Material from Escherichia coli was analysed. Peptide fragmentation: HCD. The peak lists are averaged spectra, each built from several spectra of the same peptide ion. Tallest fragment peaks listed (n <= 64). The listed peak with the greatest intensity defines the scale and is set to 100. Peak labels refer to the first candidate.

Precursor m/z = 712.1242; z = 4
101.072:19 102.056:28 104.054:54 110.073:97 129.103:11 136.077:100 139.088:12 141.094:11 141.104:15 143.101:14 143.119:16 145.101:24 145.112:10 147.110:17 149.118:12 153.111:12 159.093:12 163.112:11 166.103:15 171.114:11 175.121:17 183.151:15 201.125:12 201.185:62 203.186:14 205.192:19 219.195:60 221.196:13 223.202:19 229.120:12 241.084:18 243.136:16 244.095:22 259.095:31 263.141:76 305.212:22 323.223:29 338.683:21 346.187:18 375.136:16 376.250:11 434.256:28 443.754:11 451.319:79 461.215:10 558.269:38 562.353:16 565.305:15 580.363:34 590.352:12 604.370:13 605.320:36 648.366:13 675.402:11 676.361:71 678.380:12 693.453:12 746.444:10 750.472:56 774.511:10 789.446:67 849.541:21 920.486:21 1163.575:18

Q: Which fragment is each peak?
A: 136.077 immonium Y; 451.319 y(1); 676.361 b(4); 789.446 b(5); 750.472 y(4); 104.054 immonium M; 605.320 b(3); 580.363 y(2); 434.256 b(1); 102.056 immonium E; 305.212 intact tag; 920.486 b(6); 849.541 y(5); 101.072 immonium Q; 1163.575 b(8); 562.353 y(2)-H2O; 375.136 internal MQD; 648.366 a(4); 693.453 y(3)

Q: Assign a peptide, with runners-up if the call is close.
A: (+304.21)-EGNALMQDLEEEGYLVGLEK(+304.21) - firm, 99%